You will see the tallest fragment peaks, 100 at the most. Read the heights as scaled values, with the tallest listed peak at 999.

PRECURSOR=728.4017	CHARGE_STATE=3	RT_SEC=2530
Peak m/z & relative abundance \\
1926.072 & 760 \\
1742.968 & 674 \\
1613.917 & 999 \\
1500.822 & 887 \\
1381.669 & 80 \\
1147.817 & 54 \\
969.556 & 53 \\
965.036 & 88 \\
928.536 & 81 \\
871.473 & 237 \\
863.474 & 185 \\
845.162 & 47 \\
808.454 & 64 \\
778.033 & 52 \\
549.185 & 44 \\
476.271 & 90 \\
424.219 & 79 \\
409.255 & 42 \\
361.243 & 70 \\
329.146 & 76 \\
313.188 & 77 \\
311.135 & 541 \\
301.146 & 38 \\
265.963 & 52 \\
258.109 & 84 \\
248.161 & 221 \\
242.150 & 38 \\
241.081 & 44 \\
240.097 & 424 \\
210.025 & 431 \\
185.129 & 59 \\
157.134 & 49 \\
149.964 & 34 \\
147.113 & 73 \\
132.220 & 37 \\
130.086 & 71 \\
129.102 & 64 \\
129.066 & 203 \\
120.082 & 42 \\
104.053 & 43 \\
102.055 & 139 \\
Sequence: EQALQIALVLRDEIDDLTK
Estimated confidence: 99%
Mods: none
Precursor mass error: -0.6 ppm
Matched intensity: 66%
Backbone bonds with an ion: 8 of 18
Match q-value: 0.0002
Interpreted peaks:
a1: 102.055
y1-H2O: 129.102
y1-NH3: 130.086
y1: 147.113
int(AL-CO): 157.134
int(AL): 185.129
b2-H2O: 240.097
b2-NH3: 241.081
int(LQ): 242.150
y2: 248.161
b2: 258.109
a3: 301.146
b3-H2O: 311.135
int(QAL): 313.188
b3: 329.146
y3: 361.243
b4-H2O: 424.219
y4: 476.271
y13: 1500.822
y14: 1613.917
y17: 1926.072

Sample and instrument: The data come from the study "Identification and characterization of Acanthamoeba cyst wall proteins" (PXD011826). The material is from Acanthamoeba castellanii str. Neff. Experimental condition: strain: Neff; material: purified mature cyst walls. The sample was digested using trypsin.